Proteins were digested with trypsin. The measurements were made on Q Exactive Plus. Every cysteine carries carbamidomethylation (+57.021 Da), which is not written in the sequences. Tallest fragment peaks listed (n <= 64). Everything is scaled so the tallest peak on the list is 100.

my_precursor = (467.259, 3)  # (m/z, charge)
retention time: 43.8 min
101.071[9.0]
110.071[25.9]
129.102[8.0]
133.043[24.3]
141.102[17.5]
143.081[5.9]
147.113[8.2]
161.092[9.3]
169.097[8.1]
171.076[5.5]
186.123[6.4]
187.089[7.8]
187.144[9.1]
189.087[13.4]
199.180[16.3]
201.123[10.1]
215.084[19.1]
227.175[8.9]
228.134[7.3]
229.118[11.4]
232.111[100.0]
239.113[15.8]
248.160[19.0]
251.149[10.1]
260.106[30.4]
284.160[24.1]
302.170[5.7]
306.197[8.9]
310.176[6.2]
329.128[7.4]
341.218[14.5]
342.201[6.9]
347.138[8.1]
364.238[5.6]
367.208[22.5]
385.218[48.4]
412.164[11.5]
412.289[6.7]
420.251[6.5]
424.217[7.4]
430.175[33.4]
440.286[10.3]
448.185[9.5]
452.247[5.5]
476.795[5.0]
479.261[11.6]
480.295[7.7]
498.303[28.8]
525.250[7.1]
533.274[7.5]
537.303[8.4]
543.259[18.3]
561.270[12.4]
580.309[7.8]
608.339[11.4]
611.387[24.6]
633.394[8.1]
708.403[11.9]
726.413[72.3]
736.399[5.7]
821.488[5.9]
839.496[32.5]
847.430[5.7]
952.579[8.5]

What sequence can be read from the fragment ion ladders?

Precursor m/z 467.259, charge 3+, neutral mass 1398.755 Da.

y-ion series, C-terminus onward, starting at 19.018 (water plus a proton):
y1 147.113: +128.095 = K
y2 248.160: +101.047 = T
y3 385.218: +137.058 = H
y4 498.303: +113.085 = L/I
y5 611.387: +113.084 = L/I
y6 726.413: +115.026 = D
y7 839.496: +113.083 = L/I
y8 952.579: +113.083 = L/I
MH+ - last y ion: 447.18 = unidentified residues

b series from the N-terminal end, starting value H+ (1.007):
b2 260.106: +259.099 = tentatively C(+57.02) + V, or M + Q, order unknown
b3 347.138: +87.032 = S
b4 448.185: +101.047 = T
b5 561.270: +113.085 = L/I

That gives <259.099>STLLDLLHTK; these steps do not settle the rest. L is written for L/I.

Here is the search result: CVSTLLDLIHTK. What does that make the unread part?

- C[Carbamidomethyl]V: calculated 259.099, observed 259.099
Calculated mass 1398.754 Da; observed 1398.755 Da.

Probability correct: 99%
Assignments: 110.07: immonium H; 129.10: y1-H2O; 133.04: a1; 147.11: y1; 161.09: internal ST-CO; 171.08: internal ST-H2O; 189.09: internal ST; 199.18: internal LL-CO; 201.12: internal LD-CO; 227.18: internal LL; 229.12: internal LD; 232.11: a2; 239.11: internal HT; 248.16: y2; 251.15: internal IH; 260.11: b2; 284.16: internal STL-H2O; 302.17: internal STL; 306.20: y5^2; 329.13: b3-H2O; 342.20: internal LLD; 347.14: b3; 367.21: y3-H2O; 385.22: y3; 420.25: y7^2; 430.18: b4-H2O; 448.19: b4; 476.80: y8^2; 479.26: internal DLIH; 480.30: y4-H2O; 498.30: y4; 533.27: a5; 543.26: b5-H2O; 561.27: b5; 611.39: y5; 708.40: y6-H2O; 726.41: y6; 821.49: y7-H2O; 839.50: y7; 952.58: y8